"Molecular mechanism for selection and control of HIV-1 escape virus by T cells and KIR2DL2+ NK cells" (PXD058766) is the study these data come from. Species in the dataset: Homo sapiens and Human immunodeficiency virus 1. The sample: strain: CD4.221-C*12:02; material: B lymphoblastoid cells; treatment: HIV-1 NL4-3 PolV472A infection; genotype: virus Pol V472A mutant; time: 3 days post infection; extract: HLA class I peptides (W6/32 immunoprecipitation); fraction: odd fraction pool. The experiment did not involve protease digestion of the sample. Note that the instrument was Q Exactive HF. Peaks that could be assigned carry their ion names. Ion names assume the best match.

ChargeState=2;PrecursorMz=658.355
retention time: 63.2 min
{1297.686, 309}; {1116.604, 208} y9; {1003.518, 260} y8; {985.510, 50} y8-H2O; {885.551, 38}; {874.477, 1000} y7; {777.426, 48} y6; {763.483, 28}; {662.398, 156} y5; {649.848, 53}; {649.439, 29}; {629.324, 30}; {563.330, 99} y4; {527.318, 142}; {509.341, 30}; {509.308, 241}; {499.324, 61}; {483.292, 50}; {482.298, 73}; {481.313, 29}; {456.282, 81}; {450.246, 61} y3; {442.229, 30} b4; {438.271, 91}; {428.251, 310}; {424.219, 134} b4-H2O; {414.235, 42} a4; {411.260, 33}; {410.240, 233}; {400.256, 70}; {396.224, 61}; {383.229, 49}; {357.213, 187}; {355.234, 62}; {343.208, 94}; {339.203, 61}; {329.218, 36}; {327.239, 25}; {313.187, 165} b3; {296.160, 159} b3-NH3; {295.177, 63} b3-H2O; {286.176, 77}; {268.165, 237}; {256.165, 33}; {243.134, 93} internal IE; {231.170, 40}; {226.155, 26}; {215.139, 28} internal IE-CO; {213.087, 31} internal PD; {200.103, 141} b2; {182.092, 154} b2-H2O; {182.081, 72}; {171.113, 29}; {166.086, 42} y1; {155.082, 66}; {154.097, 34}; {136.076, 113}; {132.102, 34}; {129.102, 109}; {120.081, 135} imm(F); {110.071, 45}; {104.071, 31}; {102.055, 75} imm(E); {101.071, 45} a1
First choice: QAIEPDVLRQF
Reliability: 99%
Molecular formula: C59H94N16O18
Calculated mass: 1314.6932 Da
Intensity explained: 48%
Bonds covered: 8 of 10
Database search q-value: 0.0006
Protein match: WD repeat- and FYVE domain-containing protein 4 (WDFY4, Q6ZS81)
Location: 915-925
Species: Homo sapiens
Residues the ladder does not order: Q1-A2, R9-Q10